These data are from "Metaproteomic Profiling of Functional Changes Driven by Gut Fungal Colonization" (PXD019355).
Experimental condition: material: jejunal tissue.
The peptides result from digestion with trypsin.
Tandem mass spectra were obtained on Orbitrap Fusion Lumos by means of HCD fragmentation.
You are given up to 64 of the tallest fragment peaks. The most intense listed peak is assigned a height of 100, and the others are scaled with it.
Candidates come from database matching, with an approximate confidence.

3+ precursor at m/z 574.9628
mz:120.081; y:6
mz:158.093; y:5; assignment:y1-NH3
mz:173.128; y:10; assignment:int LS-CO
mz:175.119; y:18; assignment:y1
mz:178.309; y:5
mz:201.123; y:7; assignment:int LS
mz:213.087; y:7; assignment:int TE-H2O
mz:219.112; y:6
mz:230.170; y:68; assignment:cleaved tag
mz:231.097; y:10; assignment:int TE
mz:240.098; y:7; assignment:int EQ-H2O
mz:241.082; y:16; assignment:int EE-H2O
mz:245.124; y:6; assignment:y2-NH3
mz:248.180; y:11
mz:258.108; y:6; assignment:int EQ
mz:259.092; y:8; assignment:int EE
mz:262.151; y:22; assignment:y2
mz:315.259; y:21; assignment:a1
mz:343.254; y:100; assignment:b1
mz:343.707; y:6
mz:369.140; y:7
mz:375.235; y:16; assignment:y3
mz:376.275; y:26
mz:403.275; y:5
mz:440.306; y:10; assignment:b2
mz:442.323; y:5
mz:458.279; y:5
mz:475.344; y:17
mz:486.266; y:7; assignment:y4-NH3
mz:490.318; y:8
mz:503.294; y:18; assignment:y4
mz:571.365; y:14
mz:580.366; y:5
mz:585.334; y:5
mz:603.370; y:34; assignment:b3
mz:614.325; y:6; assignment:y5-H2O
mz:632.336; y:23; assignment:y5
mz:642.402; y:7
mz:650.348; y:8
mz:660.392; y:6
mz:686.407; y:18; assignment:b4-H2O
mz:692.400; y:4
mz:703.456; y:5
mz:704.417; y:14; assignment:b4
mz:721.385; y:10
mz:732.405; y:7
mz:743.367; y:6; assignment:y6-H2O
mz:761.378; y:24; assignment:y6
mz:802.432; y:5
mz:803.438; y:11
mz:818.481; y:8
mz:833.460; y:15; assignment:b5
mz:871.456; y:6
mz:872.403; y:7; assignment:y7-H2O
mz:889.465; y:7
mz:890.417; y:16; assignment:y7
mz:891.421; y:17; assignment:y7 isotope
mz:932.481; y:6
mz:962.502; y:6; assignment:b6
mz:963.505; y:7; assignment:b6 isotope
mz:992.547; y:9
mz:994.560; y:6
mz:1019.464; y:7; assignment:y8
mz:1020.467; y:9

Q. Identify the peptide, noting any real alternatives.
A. {"[+229.1629]-LPYTEEEEQLSR": 0.99}

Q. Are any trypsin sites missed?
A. Count: 0.

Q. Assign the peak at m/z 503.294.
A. Ion: y4. m/z: 503.294. Corresponds to the last 4 residues (QLSR), charge 1+.

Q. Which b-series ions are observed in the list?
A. b1, b2, b3, b4, b5 and b6.

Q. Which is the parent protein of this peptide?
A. Pyrethroid hydrolase Ces2e (Ces2e, Q8BK48), residues 474 to 485.